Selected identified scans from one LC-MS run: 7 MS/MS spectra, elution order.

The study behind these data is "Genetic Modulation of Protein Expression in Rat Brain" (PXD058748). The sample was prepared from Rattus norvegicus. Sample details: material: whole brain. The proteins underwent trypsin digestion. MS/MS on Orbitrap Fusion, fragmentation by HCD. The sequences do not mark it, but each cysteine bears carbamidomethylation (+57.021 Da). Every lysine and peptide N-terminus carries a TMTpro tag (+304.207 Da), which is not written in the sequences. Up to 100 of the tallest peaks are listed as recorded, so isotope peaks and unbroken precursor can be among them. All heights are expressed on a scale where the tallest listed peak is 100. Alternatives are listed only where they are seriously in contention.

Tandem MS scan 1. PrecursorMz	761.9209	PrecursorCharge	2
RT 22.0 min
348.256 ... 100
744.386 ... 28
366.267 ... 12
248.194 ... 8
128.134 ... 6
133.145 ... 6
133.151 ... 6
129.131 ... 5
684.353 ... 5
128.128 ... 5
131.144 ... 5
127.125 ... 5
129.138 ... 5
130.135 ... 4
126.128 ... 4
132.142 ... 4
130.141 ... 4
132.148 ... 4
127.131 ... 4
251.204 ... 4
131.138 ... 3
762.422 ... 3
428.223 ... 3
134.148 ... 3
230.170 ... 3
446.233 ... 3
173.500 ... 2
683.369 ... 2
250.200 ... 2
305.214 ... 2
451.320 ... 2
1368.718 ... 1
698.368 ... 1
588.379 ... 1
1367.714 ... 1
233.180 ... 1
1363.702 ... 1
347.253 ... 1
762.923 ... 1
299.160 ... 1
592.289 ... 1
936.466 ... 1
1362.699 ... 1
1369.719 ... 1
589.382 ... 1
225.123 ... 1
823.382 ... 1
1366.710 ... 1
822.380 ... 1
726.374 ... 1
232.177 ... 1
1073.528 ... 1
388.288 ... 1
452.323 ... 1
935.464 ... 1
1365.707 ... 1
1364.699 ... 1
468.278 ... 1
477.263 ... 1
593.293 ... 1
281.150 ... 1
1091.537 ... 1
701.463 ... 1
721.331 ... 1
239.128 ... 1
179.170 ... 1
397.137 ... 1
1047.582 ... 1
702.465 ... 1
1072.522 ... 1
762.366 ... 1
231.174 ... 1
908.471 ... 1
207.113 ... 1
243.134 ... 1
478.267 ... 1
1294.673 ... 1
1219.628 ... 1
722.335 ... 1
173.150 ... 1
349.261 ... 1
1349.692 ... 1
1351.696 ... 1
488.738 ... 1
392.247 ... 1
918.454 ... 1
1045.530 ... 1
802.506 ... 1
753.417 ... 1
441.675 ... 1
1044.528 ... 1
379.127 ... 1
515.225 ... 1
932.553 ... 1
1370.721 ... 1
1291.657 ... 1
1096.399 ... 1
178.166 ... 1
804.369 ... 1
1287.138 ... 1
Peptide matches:
- GDDETLHK (prob. 90%)
Calculated monoisotopic mass: 1521.8284 Da; Error: -0.8 ppm; Matched intensity: 30%; Cleavages seen: 6 of 7; Neutral mass: 1521.827 Da
Peak labels:
  451.320 y1
  588.379 y2
  701.463 y3
  802.506 y4
  477.263 b2
  592.289 b3
  721.331 b4
  822.380 b5
  935.464 b6
  1072.522 b7
  804.369 b5-H2O
  1044.528 a7
  753.417 prec-NH3++
  305.214 cleaved tag
  126.128 reporter ion
  127.125 reporter ion
  127.131 reporter ion
  128.128 reporter ion
  128.134 reporter ion
  129.131 reporter ion
  129.138 reporter ion
  130.135 reporter ion
  130.141 reporter ion
  131.138 reporter ion
  131.144 reporter ion
  132.142 reporter ion
  132.148 reporter ion
  133.145 reporter ion
  133.151 reporter ion
  134.148 reporter ion
  452.323 y1 13C
  478.267 b2 13C
  589.382 y2 13C
  593.293 b3 13C
  702.465 y3 13C
  722.335 b4 13C
  823.382 b5 13C
  1045.530 a7 13C

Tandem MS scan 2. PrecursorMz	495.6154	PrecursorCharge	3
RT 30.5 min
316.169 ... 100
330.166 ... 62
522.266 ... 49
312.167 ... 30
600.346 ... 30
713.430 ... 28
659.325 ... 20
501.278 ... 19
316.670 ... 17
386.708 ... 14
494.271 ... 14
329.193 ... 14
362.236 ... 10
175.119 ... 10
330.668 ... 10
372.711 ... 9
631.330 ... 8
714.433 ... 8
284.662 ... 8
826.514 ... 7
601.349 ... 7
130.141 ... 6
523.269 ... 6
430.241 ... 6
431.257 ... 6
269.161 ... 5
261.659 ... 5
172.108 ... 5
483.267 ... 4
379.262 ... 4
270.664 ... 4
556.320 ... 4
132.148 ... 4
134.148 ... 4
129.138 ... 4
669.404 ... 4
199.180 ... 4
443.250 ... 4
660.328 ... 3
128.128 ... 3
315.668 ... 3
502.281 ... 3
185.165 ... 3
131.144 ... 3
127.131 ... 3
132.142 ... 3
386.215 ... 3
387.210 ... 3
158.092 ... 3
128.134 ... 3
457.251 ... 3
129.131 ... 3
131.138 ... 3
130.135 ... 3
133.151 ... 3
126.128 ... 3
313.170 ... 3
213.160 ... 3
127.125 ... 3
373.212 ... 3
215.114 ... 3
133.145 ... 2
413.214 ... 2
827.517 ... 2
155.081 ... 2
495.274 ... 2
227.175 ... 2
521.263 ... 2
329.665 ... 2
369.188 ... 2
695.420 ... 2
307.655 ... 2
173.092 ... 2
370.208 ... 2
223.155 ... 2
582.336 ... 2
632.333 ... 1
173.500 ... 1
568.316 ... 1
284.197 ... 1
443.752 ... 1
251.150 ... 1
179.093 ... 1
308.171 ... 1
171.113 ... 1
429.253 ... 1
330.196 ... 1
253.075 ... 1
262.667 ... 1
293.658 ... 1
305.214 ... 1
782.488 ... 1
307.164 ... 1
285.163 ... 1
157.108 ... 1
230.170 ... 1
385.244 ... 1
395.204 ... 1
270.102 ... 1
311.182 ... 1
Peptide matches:
- GCHLLVATPGR (prob. 99%)
Calculated monoisotopic mass: 1483.8254 Da; Error: -0.7 ppm; Matched intensity: 67%; Cleavages seen: 9 of 10; Neutral mass: 1483.824 Da
Peak labels:
  175.119 y1
  329.193 y3
  430.241 y4
  501.278 y5
  600.346 y6
  713.430 y7
  826.514 y8
  362.236 b1
  522.266 b2
  659.325 b3
  330.166 b3++
  386.708 b4++
  443.250 b5++
  157.108 y1-H2O
  158.092 y1-NH3
  215.114 y2-NH3
  311.182 y3-H2O
  312.167 y3-NH3
  413.214 y4-NH3
  483.267 y5-H2O
  582.336 y6-H2O
  695.420 y7-H2O
  631.330 a3
  155.081 internal-PG
  171.113 internal-VA
  173.092 internal-AT
  185.165 internal-LV-CO
  199.180 internal-LL-CO
  213.160 internal-LV
  223.155 internal-HL-CO
  227.175 internal-LL
  251.150 internal-HL
  284.197 internal-LVA
  385.244 internal-LVAT
  305.214 cleaved tag
  126.128 reporter ion
  127.125 reporter ion
  127.131 reporter ion
  128.128 reporter ion
  128.134 reporter ion
  129.131 reporter ion
  129.138 reporter ion
  130.135 reporter ion
  130.141 reporter ion
  131.138 reporter ion
  131.144 reporter ion
  132.142 reporter ion
  132.148 reporter ion
  133.145 reporter ion
  133.151 reporter ion
  134.148 reporter ion
  313.170 y3-NH3 13C
  330.196 y3 13C
  330.668 b3++ 13C
  387.210 b4++ 13C
  443.752 b5++ 13C
  502.281 y5 13C
  523.269 b2 13C
  601.349 y6 13C
  632.333 a3 13C
  660.328 b3 13C
  714.433 y7 13C
  827.517 y8 13C

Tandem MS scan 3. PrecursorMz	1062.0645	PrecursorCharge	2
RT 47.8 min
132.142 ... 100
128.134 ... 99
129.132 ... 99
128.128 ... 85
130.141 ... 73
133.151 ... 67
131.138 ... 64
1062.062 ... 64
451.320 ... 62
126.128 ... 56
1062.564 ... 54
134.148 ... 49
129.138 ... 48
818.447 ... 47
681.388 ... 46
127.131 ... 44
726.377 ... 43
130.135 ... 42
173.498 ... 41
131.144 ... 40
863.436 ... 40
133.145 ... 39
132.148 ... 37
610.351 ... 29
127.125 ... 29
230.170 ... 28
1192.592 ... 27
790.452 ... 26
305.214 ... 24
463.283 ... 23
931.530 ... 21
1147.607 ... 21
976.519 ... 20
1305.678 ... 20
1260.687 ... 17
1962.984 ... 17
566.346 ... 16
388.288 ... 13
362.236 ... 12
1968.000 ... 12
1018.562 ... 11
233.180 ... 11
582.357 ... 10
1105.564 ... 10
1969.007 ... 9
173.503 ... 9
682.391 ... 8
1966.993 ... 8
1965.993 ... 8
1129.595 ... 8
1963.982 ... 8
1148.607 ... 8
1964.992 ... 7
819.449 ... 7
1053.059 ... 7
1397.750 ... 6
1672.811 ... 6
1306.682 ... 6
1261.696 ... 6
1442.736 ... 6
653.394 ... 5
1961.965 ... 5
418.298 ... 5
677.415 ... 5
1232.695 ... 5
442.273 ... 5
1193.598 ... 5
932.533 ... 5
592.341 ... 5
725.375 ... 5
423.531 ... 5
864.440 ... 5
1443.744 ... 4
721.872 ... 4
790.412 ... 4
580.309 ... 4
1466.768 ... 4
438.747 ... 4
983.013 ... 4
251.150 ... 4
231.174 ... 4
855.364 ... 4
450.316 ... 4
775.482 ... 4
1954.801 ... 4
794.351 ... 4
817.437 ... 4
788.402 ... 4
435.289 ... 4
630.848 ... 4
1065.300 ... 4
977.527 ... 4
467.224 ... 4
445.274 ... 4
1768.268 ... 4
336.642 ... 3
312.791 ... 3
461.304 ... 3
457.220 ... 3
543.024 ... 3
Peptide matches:
- GTFAHLSELHCDK (prob. 99%)
Calculated monoisotopic mass: 2122.1127 Da; Error: +0.8 ppm; Matched intensity: 86%; Cleavages seen: 12 of 12; Neutral mass: 2122.114 Da
Peak labels:
  451.320 y1
  566.346 y2
  726.377 y3
  863.436 y4
  976.519 y5
  1105.564 y6
  1192.592 y7
  1305.678 y8
  1442.736 y9
  721.872 y9++
  362.236 b1
  463.283 b2
  610.351 b3
  681.388 b4
  818.447 b5
  931.530 b6
  1018.562 b7
  1147.607 b8
  1260.687 b9
  630.848 b9++
  1397.750 b10
  1672.811 b12
  445.274 b2-H2O
  592.341 b3-H2O
  1129.595 b8-H2O
  435.289 a2
  582.357 a3
  653.394 a4
  790.452 a5
  1232.695 a9
  1053.059 prec-H2O++
  1062.062 prec++
  251.150 internal-HL
  457.220 internal-TFAH
  467.224 internal-HLSE
  305.214 cleaved tag
  126.128 reporter ion
  127.125 reporter ion
  127.131 reporter ion
  128.128 reporter ion
  128.134 reporter ion
  129.132 reporter ion
  129.138 reporter ion
  130.135 reporter ion
  130.141 reporter ion
  131.138 reporter ion
  131.144 reporter ion
  132.142 reporter ion
  132.148 reporter ion
  133.145 reporter ion
  133.151 reporter ion
  134.148 reporter ion
  682.391 b4 13C
  819.449 b5 13C
  864.440 y4 13C
  932.533 b6 13C
  977.527 y5 13C
  1062.564 prec++ 13C
  1148.607 b8 13C
  1193.598 y7 13C
  1261.696 b9 13C
  1306.682 y8 13C
  1443.744 y9 13C

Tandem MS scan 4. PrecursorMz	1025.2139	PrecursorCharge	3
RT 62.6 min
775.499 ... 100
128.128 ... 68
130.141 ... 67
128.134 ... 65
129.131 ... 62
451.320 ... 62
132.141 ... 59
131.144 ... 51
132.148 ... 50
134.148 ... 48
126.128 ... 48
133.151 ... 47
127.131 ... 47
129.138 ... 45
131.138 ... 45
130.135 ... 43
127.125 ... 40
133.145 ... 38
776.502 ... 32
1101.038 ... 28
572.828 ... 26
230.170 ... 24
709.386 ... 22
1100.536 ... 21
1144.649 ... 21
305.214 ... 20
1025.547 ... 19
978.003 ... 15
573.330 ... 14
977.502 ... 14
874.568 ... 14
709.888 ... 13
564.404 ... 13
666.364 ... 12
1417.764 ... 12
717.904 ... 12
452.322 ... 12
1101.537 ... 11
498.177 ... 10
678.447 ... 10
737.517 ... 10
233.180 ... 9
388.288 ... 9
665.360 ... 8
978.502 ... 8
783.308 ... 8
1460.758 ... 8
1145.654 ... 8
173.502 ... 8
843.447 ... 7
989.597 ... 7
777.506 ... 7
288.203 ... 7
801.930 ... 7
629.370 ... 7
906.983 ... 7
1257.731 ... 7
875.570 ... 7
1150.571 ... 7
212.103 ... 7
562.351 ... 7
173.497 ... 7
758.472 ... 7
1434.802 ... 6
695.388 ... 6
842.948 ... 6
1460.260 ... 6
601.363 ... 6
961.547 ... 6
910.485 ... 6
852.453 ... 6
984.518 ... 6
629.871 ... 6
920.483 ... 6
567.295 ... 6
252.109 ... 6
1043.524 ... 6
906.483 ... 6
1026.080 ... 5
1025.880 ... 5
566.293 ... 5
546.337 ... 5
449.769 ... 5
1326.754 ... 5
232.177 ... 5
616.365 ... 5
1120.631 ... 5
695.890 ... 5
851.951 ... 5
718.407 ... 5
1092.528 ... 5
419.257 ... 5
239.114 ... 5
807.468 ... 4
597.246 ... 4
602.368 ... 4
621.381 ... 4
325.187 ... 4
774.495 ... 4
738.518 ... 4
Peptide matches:
- KYEDICPSTHNMDVPNIK (prob. 99%)
Calculated monoisotopic mass: 3072.6194 Da; Error: +0.1 ppm; Matched intensity: 83%; Cleavages seen: 13 of 17; Neutral mass: 3072.620 Da
Peak labels:
  451.320 y1
  564.404 y2
  678.447 y3
  775.499 y4
  874.568 y5
  989.597 y6
  1120.631 y7
  737.517 b1
  1144.649 b4
  572.828 b4++
  1257.731 b5
  629.370 b5++
  1417.764 b6
  709.386 b6++
  851.951 b9++
  920.483 b10++
  977.502 b11++
  1100.536 b13++
  758.472 y4-NH3
  842.948 b9-H2O++
  843.447 b9-NH3++
  212.103 internal-PN
  239.114 internal-TH
  252.109 internal-HN
  325.187 internal-PNI
  498.177 internal-HNMD
  305.214 cleaved tag
  126.128 reporter ion
  127.125 reporter ion
  127.131 reporter ion
  128.128 reporter ion
  128.134 reporter ion
  129.131 reporter ion
  129.138 reporter ion
  130.135 reporter ion
  130.141 reporter ion
  131.138 reporter ion
  131.144 reporter ion
  132.141 reporter ion
  132.148 reporter ion
  133.145 reporter ion
  133.151 reporter ion
  134.148 reporter ion
  452.322 y1 13C
  573.330 b4++ 13C
  629.871 b5++ 13C
  709.888 b6++ 13C
  738.518 b1 13C
  776.502 y4 13C
  777.506 y4 13C2
  852.453 b9++ 13C
  875.570 y5 13C
  978.003 b11++ 13C
  978.502 b11++ 13C2
  1101.038 b13++ 13C
  1101.537 b13++ 13C2
  1145.654 b4 13C

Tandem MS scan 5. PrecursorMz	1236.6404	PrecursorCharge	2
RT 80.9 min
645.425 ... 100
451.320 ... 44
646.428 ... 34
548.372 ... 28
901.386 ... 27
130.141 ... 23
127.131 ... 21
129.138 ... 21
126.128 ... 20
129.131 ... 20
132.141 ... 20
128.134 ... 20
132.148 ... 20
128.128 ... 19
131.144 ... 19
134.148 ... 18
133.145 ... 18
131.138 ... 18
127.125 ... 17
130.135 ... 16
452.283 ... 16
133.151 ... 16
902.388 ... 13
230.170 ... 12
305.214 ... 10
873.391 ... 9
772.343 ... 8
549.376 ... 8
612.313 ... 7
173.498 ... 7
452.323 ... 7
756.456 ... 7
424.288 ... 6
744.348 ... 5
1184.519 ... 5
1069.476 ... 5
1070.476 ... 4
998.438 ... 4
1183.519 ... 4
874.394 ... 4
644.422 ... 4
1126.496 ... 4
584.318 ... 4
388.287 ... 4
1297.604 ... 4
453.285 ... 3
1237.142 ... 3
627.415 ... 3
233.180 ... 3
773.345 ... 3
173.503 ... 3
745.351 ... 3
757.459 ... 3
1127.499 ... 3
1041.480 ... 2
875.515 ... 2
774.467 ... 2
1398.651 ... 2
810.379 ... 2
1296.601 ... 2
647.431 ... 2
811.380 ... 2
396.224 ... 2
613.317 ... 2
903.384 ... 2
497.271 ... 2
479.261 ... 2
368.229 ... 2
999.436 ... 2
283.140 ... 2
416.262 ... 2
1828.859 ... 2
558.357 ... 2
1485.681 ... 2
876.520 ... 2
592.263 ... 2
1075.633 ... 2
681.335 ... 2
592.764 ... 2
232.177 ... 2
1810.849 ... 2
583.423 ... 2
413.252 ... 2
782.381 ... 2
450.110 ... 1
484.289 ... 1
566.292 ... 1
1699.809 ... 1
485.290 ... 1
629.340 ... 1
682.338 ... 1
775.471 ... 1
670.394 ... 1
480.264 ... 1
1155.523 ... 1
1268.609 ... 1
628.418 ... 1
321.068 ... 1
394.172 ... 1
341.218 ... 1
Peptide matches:
- FCCEPAGGLTSLTEPPK (prob. 99%)
Calculated monoisotopic mass: 2471.2686 Da; Error: -0.9 ppm; Matched intensity: 90%; Cleavages seen: 15 of 16; Neutral mass: 2471.266 Da
Peak labels:
  451.320 y1
  548.372 y2
  645.425 y3
  774.467 y4
  875.515 y5
  1075.633 y7
  452.283 b1
  612.313 b2
  772.343 b3
  901.386 b4
  998.438 b5
  1069.476 b6
  1126.496 b7
  1183.519 b8
  1296.601 b9
  627.415 y3-H2O
  756.456 y4-H2O
  424.288 a1
  584.318 a2
  744.348 a3
  873.391 a4
  1041.480 a6
  1155.523 a8
  1268.609 a9
  283.140 internal-PAGG
  321.068 internal-CC
  396.224 internal-PAGGL
  450.110 internal-CCE
  497.271 internal-PAGGLT
  305.214 cleaved tag
  126.128 reporter ion
  127.125 reporter ion
  127.131 reporter ion
  128.128 reporter ion
  128.134 reporter ion
  129.131 reporter ion
  129.138 reporter ion
  130.135 reporter ion
  130.141 reporter ion
  131.138 reporter ion
  131.144 reporter ion
  132.141 reporter ion
  132.148 reporter ion
  133.145 reporter ion
  133.151 reporter ion
  134.148 reporter ion
  452.323 y1 13C
  453.285 b1 13C
  549.376 y2 13C
  613.317 b2 13C
  628.418 y3-H2O 13C
  646.428 y3 13C
  647.431 y3 13C2
  745.351 a3 13C
  757.459 y4-H2O 13C
  773.345 b3 13C
  775.471 y4 13C
  874.394 a4 13C
  876.520 y5 13C
  902.388 b4 13C
  903.384 b4 13C2
  999.436 b5 13C
  1070.476 b6 13C
  1127.499 b7 13C
  1184.519 b8 13C

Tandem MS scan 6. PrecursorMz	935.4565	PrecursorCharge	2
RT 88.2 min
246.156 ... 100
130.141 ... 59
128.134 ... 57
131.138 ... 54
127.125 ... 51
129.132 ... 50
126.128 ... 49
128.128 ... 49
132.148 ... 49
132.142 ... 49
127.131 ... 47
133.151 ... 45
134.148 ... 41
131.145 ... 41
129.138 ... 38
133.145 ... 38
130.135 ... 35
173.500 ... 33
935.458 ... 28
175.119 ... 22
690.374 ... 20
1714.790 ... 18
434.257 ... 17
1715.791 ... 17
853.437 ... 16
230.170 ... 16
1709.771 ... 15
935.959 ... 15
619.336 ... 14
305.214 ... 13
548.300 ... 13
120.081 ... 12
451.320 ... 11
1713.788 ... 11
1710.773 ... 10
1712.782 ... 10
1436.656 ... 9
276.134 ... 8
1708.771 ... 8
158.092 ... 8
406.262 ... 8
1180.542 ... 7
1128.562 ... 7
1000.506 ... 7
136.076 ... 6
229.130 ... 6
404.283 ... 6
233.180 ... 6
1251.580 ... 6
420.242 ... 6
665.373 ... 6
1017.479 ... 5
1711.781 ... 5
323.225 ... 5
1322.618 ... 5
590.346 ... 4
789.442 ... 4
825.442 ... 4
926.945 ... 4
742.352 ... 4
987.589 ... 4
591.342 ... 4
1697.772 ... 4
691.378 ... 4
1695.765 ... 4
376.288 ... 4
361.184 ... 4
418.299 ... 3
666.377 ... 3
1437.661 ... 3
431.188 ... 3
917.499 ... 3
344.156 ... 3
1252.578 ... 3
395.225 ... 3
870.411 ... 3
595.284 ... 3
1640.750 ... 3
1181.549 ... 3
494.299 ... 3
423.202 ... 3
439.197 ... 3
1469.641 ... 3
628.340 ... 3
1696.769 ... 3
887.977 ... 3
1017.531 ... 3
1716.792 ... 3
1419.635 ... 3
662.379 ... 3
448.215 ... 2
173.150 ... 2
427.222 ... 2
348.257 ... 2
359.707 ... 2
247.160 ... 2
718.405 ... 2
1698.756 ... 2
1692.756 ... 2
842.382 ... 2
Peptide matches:
- ENAAYFQFFSDAR (prob. 99%)
Calculated monoisotopic mass: 1868.9018 Da; Error: -1.8 ppm; Matched intensity: 82%; Cleavages seen: 12 of 12; Neutral mass: 1868.898 Da
Peak labels:
  175.119 y1
  246.156 y2
  361.184 y3
  448.215 y4
  595.284 y5
  742.352 y6
  870.411 y7
  1017.479 y8
  1180.542 y9
  1251.580 y10
  1322.618 y11
  1436.656 y12
  434.257 b1
  548.300 b2
  619.336 b3
  690.374 b4
  853.437 b5
  1000.506 b6
  1128.562 b7
  158.092 y1-NH3
  229.130 y2-NH3
  344.156 y3-NH3
  431.188 y4-NH3
  1419.635 y12-NH3
  406.262 a1
  591.342 a3
  662.379 a4
  825.442 a5
  926.945 prec-NH3++
  935.458 prec++
  276.134 internal-FQ
  423.202 internal-FQF
  439.197 internal-YFQ
  120.081 imm F
  136.076 imm Y
  305.214 cleaved tag
  126.128 reporter ion
  127.125 reporter ion
  127.131 reporter ion
  128.128 reporter ion
  128.134 reporter ion
  129.132 reporter ion
  129.138 reporter ion
  130.135 reporter ion
  130.141 reporter ion
  131.138 reporter ion
  131.145 reporter ion
  132.142 reporter ion
  132.148 reporter ion
  133.145 reporter ion
  133.151 reporter ion
  134.148 reporter ion
  247.160 y2 13C
  691.378 b4 13C
  935.959 prec++ 13C
  1181.549 y9 13C
  1252.578 y10 13C
  1437.661 y12 13C

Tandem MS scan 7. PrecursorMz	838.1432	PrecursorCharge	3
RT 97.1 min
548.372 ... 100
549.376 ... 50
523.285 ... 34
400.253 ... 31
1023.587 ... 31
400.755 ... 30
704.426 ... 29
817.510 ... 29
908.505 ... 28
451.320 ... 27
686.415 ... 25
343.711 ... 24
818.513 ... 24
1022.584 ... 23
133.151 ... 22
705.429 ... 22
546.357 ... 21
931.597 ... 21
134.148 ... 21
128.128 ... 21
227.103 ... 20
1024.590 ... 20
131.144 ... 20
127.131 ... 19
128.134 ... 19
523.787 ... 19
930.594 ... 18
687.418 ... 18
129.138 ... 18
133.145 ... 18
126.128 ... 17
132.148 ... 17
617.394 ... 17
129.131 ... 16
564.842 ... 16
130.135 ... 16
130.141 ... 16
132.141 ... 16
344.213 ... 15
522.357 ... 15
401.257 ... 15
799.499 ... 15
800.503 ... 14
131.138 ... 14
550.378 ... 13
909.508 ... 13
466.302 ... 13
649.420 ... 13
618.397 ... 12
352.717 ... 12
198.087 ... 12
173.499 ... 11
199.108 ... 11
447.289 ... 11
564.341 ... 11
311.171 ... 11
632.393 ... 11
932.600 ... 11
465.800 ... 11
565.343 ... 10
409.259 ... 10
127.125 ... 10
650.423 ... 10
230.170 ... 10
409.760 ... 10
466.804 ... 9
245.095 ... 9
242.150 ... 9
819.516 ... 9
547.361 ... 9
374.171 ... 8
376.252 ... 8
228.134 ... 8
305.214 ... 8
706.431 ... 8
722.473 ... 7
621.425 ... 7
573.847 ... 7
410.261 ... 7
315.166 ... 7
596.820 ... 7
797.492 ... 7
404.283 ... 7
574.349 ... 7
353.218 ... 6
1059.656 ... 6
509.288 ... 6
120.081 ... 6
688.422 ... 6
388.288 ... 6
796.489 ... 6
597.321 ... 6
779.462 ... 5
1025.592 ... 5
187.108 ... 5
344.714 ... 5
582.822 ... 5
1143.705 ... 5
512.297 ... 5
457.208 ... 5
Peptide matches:
- VLDFEHFLPM[+15.9949]LQTVAK (prob. 99%)
Calculated monoisotopic mass: 2511.4056 Da; Error: +0.8 ppm; Matched intensity: 32%; Cleavages seen: 10 of 15; Neutral mass: 2511.408 Da
Peak labels:
  451.320 y1
  522.357 y2
  621.425 y3
  722.473 y4
  404.283 b1
  632.393 b3
  779.462 b4
  908.505 b5
  523.285 b6++
  596.820 b7++
  1143.705 y8-CH4SO
  120.081 imm F
  305.214 cleaved tag
  126.128 reporter ion
  127.125 reporter ion
  127.131 reporter ion
  128.128 reporter ion
  128.134 reporter ion
  129.131 reporter ion
  129.138 reporter ion
  130.135 reporter ion
  130.141 reporter ion
  131.138 reporter ion
  131.144 reporter ion
  132.141 reporter ion
  132.148 reporter ion
  133.145 reporter ion
  133.151 reporter ion
  134.148 reporter ion
  523.787 b6++ 13C
  597.321 b7++ 13C
  909.508 b5 13C